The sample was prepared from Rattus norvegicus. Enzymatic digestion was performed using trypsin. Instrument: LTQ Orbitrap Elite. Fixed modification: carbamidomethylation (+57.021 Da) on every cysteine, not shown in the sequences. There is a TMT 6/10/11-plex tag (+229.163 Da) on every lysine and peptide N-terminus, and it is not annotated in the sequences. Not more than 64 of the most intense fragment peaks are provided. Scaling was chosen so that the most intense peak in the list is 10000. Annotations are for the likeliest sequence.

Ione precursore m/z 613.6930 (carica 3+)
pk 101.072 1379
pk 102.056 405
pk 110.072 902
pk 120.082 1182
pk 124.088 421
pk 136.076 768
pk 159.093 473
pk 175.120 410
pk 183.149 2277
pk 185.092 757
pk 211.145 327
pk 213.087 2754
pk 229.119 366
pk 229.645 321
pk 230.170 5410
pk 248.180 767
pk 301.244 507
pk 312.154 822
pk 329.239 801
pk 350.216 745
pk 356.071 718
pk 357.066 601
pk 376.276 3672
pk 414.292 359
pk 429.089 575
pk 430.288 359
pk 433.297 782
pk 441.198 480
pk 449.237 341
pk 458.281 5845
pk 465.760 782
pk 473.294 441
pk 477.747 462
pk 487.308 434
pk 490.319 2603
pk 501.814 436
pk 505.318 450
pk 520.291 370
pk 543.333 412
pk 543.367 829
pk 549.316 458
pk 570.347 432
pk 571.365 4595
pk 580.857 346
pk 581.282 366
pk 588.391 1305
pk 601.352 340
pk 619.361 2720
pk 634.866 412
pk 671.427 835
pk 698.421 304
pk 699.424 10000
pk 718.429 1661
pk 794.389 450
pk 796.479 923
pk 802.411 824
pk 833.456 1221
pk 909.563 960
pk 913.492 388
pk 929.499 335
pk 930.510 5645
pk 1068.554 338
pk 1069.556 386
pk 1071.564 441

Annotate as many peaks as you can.
101.072 = immonium Q, 102.056 = immonium E, 183.149 = internal PL-CO, 185.092 = internal PD-CO, 211.145 = internal PL, 213.087 = internal PD, 229.119 = internal VE, 230.170 = cleaved tag, 301.244 = a1, 312.154 = internal PDV, 329.239 = b1, 376.276 = y1, 430.288 = a2, 441.198 = internal PDVE, 458.281 = b2, 465.760 = y6^2+, 473.294 = y2-NH3, 490.319 = y2, 543.367 = a3, 571.365 = b3, 601.352 = y3-H2O, 619.361 = y3, 671.427 = a4, 699.424 = b4, 718.429 = y4, 796.479 = b5, 833.456 = y5, 909.563 = b6, 913.492 = y6-NH3, 930.510 = y6

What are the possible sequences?
VEIQPLPDVENK (near certain, 99%)

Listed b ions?
b1, b2, b3, b4, b5 and b6.

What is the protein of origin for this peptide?
MAP7 domain-containing protein 2 (Map7d2, D4A4L4), residues 598 to 609.

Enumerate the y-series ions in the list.
y1, y2, y3, y4, y5 and y6.

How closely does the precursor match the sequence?
With a calculated m/z of 613.6924, the error comes to +0.9 ppm.